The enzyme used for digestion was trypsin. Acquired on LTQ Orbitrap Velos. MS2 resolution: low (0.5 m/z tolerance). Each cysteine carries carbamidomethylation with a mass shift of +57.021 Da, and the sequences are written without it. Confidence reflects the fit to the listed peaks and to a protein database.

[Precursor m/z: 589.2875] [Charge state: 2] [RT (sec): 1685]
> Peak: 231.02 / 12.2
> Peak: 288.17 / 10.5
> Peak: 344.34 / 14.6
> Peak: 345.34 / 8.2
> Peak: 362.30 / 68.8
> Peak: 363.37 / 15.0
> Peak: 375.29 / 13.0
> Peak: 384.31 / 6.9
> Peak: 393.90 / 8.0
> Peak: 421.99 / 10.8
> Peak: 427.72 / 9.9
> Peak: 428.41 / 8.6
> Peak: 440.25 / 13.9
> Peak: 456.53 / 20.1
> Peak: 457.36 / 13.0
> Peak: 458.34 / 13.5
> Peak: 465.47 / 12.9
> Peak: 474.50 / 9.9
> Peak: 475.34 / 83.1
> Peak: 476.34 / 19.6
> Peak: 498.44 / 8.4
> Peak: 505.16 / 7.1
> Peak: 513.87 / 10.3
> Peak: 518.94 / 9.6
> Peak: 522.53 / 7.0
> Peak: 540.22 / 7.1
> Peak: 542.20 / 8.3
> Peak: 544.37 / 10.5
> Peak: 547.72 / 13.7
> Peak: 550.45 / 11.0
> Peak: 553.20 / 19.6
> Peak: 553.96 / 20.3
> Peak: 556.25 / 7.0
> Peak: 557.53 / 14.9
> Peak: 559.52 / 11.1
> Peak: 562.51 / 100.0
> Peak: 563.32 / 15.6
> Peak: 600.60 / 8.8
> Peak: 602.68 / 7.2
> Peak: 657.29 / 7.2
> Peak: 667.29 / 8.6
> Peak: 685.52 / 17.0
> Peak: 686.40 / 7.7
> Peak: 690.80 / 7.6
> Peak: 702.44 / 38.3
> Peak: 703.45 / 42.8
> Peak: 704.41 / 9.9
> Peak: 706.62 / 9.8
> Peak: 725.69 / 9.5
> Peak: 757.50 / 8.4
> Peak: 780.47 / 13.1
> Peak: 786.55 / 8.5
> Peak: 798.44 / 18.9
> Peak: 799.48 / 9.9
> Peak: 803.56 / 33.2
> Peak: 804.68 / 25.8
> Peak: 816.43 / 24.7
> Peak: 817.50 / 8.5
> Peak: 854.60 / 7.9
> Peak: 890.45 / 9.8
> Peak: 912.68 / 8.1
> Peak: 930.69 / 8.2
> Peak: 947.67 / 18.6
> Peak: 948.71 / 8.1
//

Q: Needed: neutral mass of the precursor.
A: By the relation M = (m/z − 1.00728) × 2, M is 1176.560 Da.

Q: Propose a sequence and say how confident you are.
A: DDGSTQVINTK, 99%

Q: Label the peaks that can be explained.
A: 231.02 = b2; 288.17 = b3; 362.30 = y3; 363.37 = y3 13C; 375.29 = b4; 458.34 = b5-H2O or y4-NH3; 474.50 = y9^2+; 475.34 = y4; 556.25 = y5-H2O; 685.52 = y6-NH3 or b7-H2O; 702.44 = y6; 703.45 = b7; 704.41 = b7 13C; 786.55 = y7-NH3; 798.44 = b8-H2O; 803.56 = y7; 816.43 = b8; 817.50 = b8 13C; 890.45 = y8; 930.69 = b9 or y9-NH3; 947.67 = y9; 948.71 = y9 13C